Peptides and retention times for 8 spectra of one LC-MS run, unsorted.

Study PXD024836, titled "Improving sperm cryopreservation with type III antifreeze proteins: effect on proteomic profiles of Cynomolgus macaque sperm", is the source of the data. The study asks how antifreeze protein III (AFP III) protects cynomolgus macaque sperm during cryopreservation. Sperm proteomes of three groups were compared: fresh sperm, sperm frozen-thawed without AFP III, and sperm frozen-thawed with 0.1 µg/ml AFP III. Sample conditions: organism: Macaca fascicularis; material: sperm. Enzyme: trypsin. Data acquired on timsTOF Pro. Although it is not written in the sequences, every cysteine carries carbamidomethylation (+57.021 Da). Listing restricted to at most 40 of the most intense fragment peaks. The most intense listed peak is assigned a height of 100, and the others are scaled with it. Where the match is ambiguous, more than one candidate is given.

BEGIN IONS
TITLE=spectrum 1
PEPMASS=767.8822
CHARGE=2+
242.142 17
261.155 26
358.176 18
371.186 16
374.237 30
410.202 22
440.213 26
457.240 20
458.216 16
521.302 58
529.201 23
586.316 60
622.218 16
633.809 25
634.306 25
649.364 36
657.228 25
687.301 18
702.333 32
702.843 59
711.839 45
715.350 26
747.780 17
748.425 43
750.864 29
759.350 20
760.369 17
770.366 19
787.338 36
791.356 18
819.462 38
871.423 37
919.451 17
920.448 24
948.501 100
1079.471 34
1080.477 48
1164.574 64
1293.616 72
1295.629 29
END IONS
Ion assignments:
ion	m/z
y2 +NK	261.16
y3 +I	374.24
y4 +F	521.30
y5 +Q	649.36
y6 +V	748.43
y7 +A	819.46
y8 +E	948.50
y10 +SE	1164.57
y11 +E	1293.62
b3 +IQE	371.19
b4 +S	458.22
b7 +EEA	787.34
y12-H2O++	702.33
b4-H2O	440.21
Best candidate: IQESEEAVQFINK
Certainty: very strong, 99%
tR = 31.0 min

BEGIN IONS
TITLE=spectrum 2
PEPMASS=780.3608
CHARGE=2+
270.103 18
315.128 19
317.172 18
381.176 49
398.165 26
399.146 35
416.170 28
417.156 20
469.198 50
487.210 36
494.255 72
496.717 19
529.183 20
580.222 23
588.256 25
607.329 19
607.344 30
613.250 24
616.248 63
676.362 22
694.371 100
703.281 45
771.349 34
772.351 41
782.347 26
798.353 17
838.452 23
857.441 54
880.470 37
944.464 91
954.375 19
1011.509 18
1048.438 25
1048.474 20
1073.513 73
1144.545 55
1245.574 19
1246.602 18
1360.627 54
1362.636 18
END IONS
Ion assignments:
ion	m/z
y3 +SM[Oxidation]K	381.18
y4 +I	494.26
y5 +L	607.34
y6 +S	694.37
y7 +Y	857.44
y8 +S	944.46
y9 +E	1073.51
y10 +A	1144.55
y11 +T	1245.57
y12 +D	1360.63
b3 +AQD	315.13
b4 +T	416.17
b5 +A	487.21
b6 +E	616.25
b7 +S	703.28
y6-H2O	676.36
y8-CH4SO	880.47
b4-H2O	398.17
b4-NH3	399.15
b5-H2O	469.20
b10-H2O	1048.44
a6	588.26
p-H2O++	771.35
internal-DTAE	417.16
Best candidate: AQDTAESYSLISM[Oxidation]K
Certainty: very strong, 99%
tR = 24.1 min

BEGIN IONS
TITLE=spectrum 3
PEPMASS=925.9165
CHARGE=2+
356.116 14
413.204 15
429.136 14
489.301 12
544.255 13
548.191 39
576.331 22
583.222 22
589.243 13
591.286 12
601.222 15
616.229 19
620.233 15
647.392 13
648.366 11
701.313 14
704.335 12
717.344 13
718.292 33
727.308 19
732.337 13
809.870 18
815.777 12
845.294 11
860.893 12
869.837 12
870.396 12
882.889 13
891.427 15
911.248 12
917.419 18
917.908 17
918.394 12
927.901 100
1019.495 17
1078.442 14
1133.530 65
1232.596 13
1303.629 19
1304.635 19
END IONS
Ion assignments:
ion	m/z
y4	489.30
y5 +S	576.33
y8 +DEA	891.43
y9 +Q	1019.50
y10 +N	1133.53
y11 +V	1232.60
y12 +A	1303.63
y15++ +GEE	809.87
b5	548.19
b7 +AV	718.29
b6-H2O	601.22
p-NH3++	917.42
y12 isotope	1304.64
Best candidate: MTGEEAVNQDEASQTLK
Certainty: very strong, 99%
tR = 18.8 min

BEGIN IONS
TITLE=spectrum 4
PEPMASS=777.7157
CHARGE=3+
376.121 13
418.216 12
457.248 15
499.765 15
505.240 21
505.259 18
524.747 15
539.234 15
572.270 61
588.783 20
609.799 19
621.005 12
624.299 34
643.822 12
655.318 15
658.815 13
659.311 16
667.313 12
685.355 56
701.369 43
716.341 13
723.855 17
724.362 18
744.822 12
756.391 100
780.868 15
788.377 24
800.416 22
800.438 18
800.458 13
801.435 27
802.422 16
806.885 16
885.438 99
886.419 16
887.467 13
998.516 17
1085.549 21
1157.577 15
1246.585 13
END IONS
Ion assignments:
ion	m/z
y4	457.25
y5 +D	572.27
y6 +L	685.36
y7 +A	756.39
y8 +E	885.44
y9 +L	998.52
y9++	499.77
y10 +S	1085.55
b4	505.24
b6 +PV	701.37
b7 +V	800.44
b8 +S	887.47
b11 +CQA	1246.59
b12++ +S	667.31
b13++ +L	723.86
b14++ +E	788.38
y15-H2O++	806.89
internal-NFR	418.22
b13++ isotope	724.36
Best candidate: SNFRPVVSCQASLEALDNPAR
Certainty: very strong, 99%
tR = 39.7 min

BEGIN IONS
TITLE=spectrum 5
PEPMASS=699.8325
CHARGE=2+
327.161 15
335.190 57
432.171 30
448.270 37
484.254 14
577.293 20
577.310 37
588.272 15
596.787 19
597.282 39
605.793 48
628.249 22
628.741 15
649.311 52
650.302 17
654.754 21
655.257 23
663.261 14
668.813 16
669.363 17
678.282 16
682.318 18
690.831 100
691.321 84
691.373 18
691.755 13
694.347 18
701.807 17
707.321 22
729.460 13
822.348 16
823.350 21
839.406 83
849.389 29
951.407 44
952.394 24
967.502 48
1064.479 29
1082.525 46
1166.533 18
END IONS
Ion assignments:
ion	m/z
y3 +TSK	335.19
y4 +I	448.27
y5 +E	577.31
y7 +FD	839.41
y8 +K	967.50
y8++	484.25
y9 +D	1082.53
y10++ +Q	605.79
y11++ +S	649.31
b4	432.17
b6 +KF	707.32
b7 +D	822.35
b8 +E	951.41
b9 +I	1064.48
y10-H2O++	596.79
y10-NH3++	597.28
p-H2O++	690.83
p-NH3++	691.32
Best candidate: TSQDKFDEITSK
Certainty: very strong, 99%
tR = 9.9 min

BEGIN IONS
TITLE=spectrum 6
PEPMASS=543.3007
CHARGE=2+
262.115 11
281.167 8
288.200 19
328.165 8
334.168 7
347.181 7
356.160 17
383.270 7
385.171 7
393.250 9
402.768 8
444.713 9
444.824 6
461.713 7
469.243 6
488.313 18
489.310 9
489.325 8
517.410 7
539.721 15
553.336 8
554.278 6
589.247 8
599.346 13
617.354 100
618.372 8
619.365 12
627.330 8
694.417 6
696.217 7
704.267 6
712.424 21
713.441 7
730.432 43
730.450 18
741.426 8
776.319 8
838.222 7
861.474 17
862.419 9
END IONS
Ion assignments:
ion	m/z
y2 +IR	288.20
y4 +SI	488.31
y5 +E	617.35
y6 +L	730.43
y7 +M	861.47
b3 +[Gln->pyro-Glu]-QLM	356.16
b4 +L	469.24
y3-H2O	383.27
y5-H2O	599.35
y6-H2O	712.42
a3	328.17
Best candidate: [Gln->pyro-Glu]-QLMLESIIR
Certainty: very strong, 99%
tR = 77.4 min

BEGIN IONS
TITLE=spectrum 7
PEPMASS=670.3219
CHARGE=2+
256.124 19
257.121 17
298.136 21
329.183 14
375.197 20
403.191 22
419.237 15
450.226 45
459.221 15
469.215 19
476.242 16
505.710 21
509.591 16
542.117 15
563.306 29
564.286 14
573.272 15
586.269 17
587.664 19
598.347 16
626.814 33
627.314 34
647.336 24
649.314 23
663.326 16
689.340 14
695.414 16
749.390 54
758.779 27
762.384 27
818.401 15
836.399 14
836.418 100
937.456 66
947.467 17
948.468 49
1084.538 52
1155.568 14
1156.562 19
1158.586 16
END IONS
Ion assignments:
ion	m/z
y4	450.23
y5 +L	563.31
y6 +W	749.39
y6++	375.20
y7 +S	836.42
y8 +T	937.46
y9 +F	1084.54
y10 +A	1155.57
y11++ +P	626.81
b3 +SPA	256.12
b4 +F	403.19
y7-H2O	818.40
b6-H2O	573.27
y11++ isotope	627.31
y10 isotope	1156.56
Best candidate: SPAFTSWLSTSR
Certainty: strong, 90%
tR = 47.5 min

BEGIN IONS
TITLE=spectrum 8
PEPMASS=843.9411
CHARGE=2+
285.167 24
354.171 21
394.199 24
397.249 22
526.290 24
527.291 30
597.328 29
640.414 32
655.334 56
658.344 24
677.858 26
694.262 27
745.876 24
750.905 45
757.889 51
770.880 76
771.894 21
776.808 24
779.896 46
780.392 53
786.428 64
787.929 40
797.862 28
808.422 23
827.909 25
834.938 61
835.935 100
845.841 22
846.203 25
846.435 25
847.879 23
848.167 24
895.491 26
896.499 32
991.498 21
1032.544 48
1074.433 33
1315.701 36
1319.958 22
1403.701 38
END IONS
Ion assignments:
ion	m/z
y3 +LHK	397.25
y4 +E	526.29
y5 +A	597.33
y8 +AQV	895.49
y9 +H	1032.54
y12 +PSV	1315.70
y12++	658.34
y14++ +GK	750.91
y15++ +A	786.43
b7	655.33
b10 +HAQ	991.50
b14	1403.70
b15++ +H	770.88
b4-H2O	354.17
p-H2O++	834.94
Best candidate: DAGKPSVHAQVAELHK
Certainty: very strong, 99%
tR = 6.8 min